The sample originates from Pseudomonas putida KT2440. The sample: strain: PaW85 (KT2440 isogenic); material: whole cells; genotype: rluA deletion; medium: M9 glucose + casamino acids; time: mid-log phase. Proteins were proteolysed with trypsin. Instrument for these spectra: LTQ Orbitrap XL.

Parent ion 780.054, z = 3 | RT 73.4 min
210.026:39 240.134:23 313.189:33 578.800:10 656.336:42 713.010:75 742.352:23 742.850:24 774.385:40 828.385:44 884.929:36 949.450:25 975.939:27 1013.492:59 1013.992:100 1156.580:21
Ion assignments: 656.336 [y11++], 742.352 [y13++], 828.385 [y15++], 884.929 [y16++], 949.450 [y17++], 1013.492 [y18++], 313.189 [b3], 975.939 [b18++], 774.385 [precursor-NH3+++], 742.850 [y13++ isotope], 1013.992 [y18++ isotope]
Possible identities:
1. AIQKELGDGDEGHNEVEELKK [90%]
Elemental formula: C98H160N28O38
Theoretical neutral mass: 2337.1448 Da
Bonds covered: 7 of 20
From protein: Lon protease (lon-II, Q88KI8)
Residues: 232-252
Protein's organism: Pseudomonas putida
Measured neutral mass: 2337.140 Da
Stretches of unproven order: A1-Q3, G7-D8, G9-D10, E11-E18, L19-K21